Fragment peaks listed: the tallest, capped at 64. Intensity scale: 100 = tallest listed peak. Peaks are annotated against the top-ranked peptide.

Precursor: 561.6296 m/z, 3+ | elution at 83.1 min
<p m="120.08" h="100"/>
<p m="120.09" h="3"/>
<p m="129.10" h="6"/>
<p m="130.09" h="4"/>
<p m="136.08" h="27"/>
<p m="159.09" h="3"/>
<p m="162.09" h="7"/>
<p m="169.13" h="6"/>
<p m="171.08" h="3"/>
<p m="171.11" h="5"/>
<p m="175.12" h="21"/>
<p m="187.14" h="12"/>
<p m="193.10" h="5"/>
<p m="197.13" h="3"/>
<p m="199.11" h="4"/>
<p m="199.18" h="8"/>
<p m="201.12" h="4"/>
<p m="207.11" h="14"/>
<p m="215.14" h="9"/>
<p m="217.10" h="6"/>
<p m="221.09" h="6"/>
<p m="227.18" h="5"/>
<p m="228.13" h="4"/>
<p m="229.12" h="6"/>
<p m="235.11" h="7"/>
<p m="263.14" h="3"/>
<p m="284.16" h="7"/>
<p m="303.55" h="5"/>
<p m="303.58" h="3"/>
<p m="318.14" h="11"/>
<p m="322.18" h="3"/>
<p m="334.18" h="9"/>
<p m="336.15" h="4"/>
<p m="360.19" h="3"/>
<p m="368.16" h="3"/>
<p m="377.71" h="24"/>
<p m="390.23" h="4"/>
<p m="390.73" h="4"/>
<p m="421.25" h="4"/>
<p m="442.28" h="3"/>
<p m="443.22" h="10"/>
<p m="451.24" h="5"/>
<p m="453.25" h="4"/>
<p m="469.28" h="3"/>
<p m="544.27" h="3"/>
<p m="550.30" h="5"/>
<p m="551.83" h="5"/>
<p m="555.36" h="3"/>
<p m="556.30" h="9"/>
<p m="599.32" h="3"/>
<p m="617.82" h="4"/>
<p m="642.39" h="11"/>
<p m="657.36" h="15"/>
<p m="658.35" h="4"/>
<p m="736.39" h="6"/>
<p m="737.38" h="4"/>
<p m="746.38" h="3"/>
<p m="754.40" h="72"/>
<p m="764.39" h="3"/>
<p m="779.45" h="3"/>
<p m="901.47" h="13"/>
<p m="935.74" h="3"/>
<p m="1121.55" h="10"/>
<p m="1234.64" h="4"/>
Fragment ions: [(120.08, "immonium F"), (136.08, "immonium Y"), (171.11, "int(LG)"), (175.12, "y1"), (187.14, "int(TL-CO)"), (193.10, "int(GY-CO)"), (197.13, "int(TL-H2O)"), (199.11, "int(PT)"), (199.18, "int(LL-CO)"), (207.11, "a2"), (215.14, "int(TL)"), (217.10, "b2-H2O"), (221.09, "int(GY)"), (227.18, "int(LL)"), (235.11, "b2"), (318.14, "b3-H2O"), (334.18, "int(LGY)"), (336.15, "b3"), (368.16, "int(GYF)"), (377.71, "y6++"), (443.22, "y3"), (451.24, "y7++"), (556.30, "y4"), (617.82, "y10++"), (657.36, "y5"), (736.39, "y6-H2O"), (737.38, "y6-NH3"), (754.40, "y6"), (764.39, "b7-H2O"), (901.47, "y7"), (1121.55, "y9"), (1234.64, "y10")]
Hits: {"FSTLLGYFPTIMHR": 0.99}
Mods: none
Precursor error: +1.1 ppm
Bond coverage: 10 of 13
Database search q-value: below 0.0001
Measured neutral mass: 1681.867 Da
Order not fixed by the main ion series: F1-S2, G6-Y7, M12-H13

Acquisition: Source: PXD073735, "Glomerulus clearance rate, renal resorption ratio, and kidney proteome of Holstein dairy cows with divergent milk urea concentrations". Sample organism: Bos taurus. Experimental condition: strain: German Holstein; material: kidney cortex and medulla; medium: total mixed ration, 15% crude protein. Proteins were subjected to digestion with trypsin. Data acquired on Q Exactive HF.